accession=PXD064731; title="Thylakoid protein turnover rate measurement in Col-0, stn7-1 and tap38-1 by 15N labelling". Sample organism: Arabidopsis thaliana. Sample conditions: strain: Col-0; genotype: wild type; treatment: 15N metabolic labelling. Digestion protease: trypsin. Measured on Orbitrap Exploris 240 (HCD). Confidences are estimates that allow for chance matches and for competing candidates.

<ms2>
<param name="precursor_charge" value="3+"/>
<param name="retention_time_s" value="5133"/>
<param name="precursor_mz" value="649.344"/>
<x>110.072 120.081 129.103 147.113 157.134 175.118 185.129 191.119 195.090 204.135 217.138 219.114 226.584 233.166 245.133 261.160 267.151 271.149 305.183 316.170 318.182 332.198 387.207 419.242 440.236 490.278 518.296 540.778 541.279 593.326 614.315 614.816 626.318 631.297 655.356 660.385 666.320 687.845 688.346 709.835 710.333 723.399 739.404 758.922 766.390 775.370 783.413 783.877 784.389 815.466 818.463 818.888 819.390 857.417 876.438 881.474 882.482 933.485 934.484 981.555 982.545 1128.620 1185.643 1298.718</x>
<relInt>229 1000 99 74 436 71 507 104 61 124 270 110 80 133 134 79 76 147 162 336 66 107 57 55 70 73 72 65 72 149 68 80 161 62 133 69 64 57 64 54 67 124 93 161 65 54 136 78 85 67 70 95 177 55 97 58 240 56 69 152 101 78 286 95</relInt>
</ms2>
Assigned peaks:
ion	m/z
imm F	120.081
y1	175.118
y3	419.242
y4	490.278
y6	660.385
y8	818.463
b8	857.417
Proposed sequence: DPN[Deamidated]ATIIMLGTGTGIAPFR, 55%